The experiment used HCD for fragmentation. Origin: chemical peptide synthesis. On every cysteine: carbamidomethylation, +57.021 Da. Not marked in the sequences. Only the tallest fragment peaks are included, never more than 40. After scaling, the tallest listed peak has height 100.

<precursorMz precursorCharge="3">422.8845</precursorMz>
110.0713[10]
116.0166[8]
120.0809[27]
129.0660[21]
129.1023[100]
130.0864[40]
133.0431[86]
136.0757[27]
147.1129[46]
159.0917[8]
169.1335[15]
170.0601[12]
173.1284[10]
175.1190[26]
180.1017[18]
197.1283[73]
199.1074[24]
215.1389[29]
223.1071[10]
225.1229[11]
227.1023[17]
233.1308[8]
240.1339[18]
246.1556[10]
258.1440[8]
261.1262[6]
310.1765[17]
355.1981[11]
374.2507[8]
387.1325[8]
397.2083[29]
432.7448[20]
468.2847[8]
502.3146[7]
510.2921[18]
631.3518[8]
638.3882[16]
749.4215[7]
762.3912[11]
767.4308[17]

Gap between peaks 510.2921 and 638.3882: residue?
The step is 128.0961; lysine (K) has residue mass 128.0950 and matches it.

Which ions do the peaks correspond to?
147.1129 [y1 +K], 310.1765 [y2 +Y], 397.2083 [y3 +S], 199.1074 [y3 2+], 510.2921 [y4 +L], 638.3882 [y5 +K], 767.4308 [y6 +E], 432.7448 [y7 2+ +P], 129.1023 [y1-H2O], 130.0864 [y1-NH3], 749.4215 [y6-H2O], 225.1229 [b2-H2O], 215.1389 [a2], 355.1981 [int. PEK], 387.1325 [int. CPE], 468.2847 [int. PEKL], 133.0431 [immonium C(cam)], 136.0757 [immonium Y]

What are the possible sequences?
1. EICPEKLSYK - 99%